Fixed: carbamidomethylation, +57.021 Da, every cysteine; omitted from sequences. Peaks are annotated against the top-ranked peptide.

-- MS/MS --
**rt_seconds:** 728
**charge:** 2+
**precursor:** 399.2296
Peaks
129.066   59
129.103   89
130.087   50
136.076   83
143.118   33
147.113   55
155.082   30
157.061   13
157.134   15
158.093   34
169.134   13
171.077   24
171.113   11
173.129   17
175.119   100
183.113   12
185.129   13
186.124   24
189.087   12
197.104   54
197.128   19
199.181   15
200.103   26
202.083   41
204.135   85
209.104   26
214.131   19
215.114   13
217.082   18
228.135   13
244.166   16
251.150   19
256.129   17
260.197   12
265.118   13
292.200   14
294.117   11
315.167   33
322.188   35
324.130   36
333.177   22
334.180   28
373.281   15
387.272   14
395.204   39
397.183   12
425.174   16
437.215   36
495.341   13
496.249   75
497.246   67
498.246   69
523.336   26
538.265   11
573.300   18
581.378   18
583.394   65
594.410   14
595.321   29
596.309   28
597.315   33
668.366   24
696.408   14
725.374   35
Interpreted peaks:
| m/z | ion |
|---|---|
| 147.113 | y1 |
| 260.197 | y2 |
| 373.281 | y3 |
| 581.378 | y5 |
| 696.408 | y6 |
| 217.082 | b2 |
| 425.174 | b4 |
| 538.265 | b5 |
| 129.103 | y1-H2O |
| 130.087 | y1-NH3 |
| 189.087 | a2 |
| 397.183 | a4 |
Candidate: TN(deam)AHLLK
ID confidence: favoured, 70%
Next best: something unlisted (outside chance, 30%)

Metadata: Organism(s): Moorella thermoacetica ATCC 39073. Conditions of this sample: strain: ATCC 39073. The protein sample was treated with trypsin for digestion. The fragmentation method was HCD, and the measurements were made on Orbitrap Fusion Lumos.